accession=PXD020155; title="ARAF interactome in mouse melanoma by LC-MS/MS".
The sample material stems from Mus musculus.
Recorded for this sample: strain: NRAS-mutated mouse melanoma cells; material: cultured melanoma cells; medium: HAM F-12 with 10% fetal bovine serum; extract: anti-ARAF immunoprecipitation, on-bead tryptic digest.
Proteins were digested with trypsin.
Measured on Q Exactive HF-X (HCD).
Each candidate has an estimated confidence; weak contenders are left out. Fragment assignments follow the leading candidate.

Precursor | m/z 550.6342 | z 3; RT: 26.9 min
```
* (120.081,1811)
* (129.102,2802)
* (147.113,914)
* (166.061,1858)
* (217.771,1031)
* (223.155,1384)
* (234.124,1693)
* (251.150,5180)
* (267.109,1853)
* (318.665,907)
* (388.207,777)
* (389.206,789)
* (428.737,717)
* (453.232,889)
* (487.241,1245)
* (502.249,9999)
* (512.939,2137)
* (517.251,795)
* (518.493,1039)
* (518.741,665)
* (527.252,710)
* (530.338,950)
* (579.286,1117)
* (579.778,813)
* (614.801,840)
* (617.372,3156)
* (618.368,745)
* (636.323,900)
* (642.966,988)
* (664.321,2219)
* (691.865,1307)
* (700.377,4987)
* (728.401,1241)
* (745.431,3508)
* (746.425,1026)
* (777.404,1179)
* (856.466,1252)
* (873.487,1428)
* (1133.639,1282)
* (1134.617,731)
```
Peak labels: b2 (251.150), y11²⁺ (700.377), y6 (745.431), y5 (617.372), y1-H2O (129.102), b5 (664.321), y12³⁺ (512.939), internal-HE (267.109), imm F (120.081), y7 (873.487), a2 (223.155), y11-NH3²⁺ (691.865), y9 (1133.639), y7-NH3 (856.466), y6-NH3 (728.401), b6 (777.404), y4 (530.338), y1 (147.113), a5 (636.323), b7²⁺ (453.232), b4 (517.251), b6²⁺ (389.206), b3 (388.207), y7-NH3²⁺ (428.737)
Shortlist:
  LHHEFLQQSLRNK (99%)
Modifications: none
Elemental formula: C73H116N24O20
Theoretical neutral mass: 1648.8798 Da
Precursor error: +0.6 ppm
Matched intensity: 63%
Protein match: Mediator of RNA polymerase II transcription subunit 23 (Med23, Q80YQ2)
Organism: Mus musculus
Neutral mass: 1648.881 Da
Stretches of unproven order: L10-N12